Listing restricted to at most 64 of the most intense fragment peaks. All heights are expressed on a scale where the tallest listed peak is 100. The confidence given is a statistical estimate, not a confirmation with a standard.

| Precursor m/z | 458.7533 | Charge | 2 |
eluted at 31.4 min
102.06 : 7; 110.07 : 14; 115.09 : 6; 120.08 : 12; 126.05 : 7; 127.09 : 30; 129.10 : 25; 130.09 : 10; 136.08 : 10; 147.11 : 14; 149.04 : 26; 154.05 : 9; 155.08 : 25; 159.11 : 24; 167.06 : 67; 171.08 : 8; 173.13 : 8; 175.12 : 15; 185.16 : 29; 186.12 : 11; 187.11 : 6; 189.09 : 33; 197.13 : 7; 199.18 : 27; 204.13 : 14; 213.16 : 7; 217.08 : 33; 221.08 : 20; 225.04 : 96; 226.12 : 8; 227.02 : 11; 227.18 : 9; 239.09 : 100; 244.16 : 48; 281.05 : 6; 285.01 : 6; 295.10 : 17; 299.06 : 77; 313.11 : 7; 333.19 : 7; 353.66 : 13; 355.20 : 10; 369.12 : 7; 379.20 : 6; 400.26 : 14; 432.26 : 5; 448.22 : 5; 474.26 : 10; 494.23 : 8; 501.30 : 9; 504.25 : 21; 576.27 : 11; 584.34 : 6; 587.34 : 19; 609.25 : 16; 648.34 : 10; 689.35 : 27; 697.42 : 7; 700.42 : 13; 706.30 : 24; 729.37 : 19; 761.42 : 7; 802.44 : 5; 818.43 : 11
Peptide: SEILTEPK [95%]
Mods: none; Calculated monoisotopic mass: 915.4913 Da; Precursor mass error: +0.8 ppm; Share of listed intensity explained: 19%; Backbone bonds with an ion: 5 of 7; Neutral mass: 915.492 Da
Matched peaks: 244.16 y2, 189.09 a2, 217.08 b2, 129.10 y1-H2O, 587.34 y5, 147.11 y1, 700.42 y6, 474.26 y4, 355.20 y3-H2O, 130.09 y1-NH3, 102.06 immonium E
Likely interfering peptide: GPLM(+15.99)TPVGK, charge 2, m/z 458.25; its peaks: 155.08 b2, 204.13 y2, 400.26 y4, 501.30 y5, 648.34 y6, 761.42 y7

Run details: The sample was taken from Drosophila melanogaster. Enzyme: trypsin. Spectra from Q Exactive, fragmentation method HCD.